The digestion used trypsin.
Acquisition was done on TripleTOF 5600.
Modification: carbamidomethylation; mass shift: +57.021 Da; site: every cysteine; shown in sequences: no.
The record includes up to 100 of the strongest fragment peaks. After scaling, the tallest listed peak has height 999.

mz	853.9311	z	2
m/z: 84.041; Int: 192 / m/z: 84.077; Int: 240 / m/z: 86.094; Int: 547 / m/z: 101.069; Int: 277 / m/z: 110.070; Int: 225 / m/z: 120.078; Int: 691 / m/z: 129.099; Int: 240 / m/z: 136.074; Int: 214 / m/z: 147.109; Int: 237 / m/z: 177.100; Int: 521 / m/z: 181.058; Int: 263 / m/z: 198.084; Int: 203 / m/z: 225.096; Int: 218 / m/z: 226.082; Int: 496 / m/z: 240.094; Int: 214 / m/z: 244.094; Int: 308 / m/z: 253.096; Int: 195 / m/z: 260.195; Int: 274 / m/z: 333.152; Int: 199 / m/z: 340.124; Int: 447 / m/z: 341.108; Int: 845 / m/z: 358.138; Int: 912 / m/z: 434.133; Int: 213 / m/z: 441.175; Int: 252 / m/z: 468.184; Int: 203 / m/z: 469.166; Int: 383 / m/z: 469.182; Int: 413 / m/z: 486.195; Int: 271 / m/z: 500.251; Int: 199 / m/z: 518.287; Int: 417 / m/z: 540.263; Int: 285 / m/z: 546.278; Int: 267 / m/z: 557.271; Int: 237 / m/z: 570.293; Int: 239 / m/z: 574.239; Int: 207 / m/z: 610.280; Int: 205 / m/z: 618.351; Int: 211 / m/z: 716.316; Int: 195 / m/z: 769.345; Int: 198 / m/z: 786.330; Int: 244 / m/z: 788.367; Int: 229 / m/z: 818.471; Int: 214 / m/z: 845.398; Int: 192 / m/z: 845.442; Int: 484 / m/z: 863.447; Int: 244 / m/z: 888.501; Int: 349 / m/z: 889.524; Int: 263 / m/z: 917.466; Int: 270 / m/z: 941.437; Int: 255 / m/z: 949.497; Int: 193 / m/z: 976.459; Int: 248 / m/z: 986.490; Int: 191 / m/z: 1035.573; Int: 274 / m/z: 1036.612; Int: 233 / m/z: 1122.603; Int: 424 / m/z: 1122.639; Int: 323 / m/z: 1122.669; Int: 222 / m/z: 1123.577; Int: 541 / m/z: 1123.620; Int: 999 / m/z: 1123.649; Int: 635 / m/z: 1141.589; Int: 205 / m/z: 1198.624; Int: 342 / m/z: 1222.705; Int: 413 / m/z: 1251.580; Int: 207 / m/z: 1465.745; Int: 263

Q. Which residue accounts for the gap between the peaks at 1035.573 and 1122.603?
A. Spacing 87.030 -> serine (S), residue mass 87.032.

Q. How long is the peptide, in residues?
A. Residues: 15.

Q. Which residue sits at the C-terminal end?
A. Lysine, written K.

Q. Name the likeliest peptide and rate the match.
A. QNDQVSFASLVEELK [probable]

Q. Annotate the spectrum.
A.
ion	m/z
L/I immonium	86.09
a(1)	101.07
b(2)-H2O	225.10
b(2)-NH3	226.08
y(2)	260.20
b(3)-H2O	340.12
b(3)-NH3	341.11
b(3)	358.14
b(4)-H2O	468.18
b(4)-NH3	469.17
b(4)	486.20
y(4)	518.29
y(8)	888.50
y(9)	1035.57
y(10)	1122.60